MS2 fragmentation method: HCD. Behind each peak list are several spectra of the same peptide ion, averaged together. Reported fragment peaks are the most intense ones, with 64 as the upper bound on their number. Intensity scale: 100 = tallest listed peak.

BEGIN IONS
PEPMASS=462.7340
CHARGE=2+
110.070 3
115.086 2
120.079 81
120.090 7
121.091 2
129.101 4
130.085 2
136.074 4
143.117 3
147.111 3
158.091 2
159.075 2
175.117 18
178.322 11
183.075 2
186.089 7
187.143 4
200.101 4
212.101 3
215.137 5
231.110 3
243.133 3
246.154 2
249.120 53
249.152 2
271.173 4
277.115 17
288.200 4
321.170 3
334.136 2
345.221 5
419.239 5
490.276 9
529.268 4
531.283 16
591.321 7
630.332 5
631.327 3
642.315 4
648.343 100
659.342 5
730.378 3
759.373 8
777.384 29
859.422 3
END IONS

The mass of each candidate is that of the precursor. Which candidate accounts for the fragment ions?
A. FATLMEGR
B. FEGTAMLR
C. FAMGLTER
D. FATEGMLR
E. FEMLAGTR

B, that is, FEGTAMLR.

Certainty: very high, 99%
Interpreted peaks: imm. F = 120.079 | y1-NH3 = 158.091 | GT internal = 159.075 | y1 = 175.117 | a2 = 249.120 | y2-NH3 = 271.173 | b2 = 277.115 | y2 = 288.200 | b3 = 334.136 | y3 = 419.239 | y4 = 490.276 | y5 = 591.321 | y6-H2O = 630.332 | y6-H2O 13C = 631.327 | y6 = 648.343 | y7-H2O = 759.373 | y7 = 777.384